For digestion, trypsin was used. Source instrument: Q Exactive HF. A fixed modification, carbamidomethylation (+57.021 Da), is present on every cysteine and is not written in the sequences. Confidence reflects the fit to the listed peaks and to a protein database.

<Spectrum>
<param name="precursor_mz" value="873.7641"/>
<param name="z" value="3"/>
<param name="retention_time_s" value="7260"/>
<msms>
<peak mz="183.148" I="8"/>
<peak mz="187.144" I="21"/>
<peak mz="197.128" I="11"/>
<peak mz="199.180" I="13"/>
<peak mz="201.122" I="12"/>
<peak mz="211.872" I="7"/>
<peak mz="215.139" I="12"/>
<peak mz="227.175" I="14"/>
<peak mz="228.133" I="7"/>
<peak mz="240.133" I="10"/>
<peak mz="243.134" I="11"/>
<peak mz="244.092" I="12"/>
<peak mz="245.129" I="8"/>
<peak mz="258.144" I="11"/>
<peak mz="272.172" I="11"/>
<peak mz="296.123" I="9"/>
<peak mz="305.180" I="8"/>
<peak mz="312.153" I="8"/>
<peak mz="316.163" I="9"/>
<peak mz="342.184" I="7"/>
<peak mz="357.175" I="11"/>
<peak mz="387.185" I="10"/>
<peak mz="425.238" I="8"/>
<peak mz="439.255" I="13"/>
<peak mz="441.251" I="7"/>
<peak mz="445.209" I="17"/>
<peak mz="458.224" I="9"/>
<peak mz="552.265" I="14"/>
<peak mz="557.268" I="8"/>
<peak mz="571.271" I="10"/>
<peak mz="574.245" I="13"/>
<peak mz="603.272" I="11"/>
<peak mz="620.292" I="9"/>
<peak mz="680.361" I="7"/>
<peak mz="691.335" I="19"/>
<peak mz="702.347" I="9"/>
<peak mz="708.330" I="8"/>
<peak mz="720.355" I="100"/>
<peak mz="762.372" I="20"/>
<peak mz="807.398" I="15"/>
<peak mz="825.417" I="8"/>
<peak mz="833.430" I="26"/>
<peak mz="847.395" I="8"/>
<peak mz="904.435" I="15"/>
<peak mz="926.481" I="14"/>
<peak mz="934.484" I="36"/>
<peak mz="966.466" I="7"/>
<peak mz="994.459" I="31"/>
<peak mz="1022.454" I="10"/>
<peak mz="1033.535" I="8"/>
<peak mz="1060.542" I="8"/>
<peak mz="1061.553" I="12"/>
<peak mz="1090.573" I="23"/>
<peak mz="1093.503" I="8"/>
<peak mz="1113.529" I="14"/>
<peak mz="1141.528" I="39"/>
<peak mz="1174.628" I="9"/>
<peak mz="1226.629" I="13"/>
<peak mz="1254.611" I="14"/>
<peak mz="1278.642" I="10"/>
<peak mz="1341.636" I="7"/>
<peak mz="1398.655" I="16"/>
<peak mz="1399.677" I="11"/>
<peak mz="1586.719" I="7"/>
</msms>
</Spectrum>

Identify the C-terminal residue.
The residue is lysine (K).

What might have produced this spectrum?
TTDERPFFFISGMGVTLPAFEEK, high, 99%

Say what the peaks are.
- 187.14: TL-CO internal
- 197.13: TL-H2O internal
- 201.12: IS internal
- 215.14: TL internal
- 245.13: PF internal
- 258.14: y2-H2O
- 312.15: y5 2+
- 316.16: PAF internal
- 387.19: y3-H2O
- 445.21: PAFE internal
- 552.27: y4
- 571.27: b9 2+
- 574.25: PAFEE internal
- 603.27: b5
- 702.35: y6-H2O
- 720.36: y6
- 833.43: y7
- 847.40: b7
- 934.48: y8
- 966.47: a8
- 994.46: b8
- 1090.57: y10
- 1113.53: a9
- 1141.53: b9
- 1254.61: b10
- 1278.64: y12
- 1341.64: b11
- 1398.66: b12
- 1586.72: b14

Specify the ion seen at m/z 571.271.
Ion: b9 2+. m/z: 571.271. Corresponds to the first 9 residues (TTDERPFFF), charge 2+.

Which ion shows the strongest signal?
Peak at m/z 720.355, assigned y6: the last 6 residues (PAFEEK), charge 1+.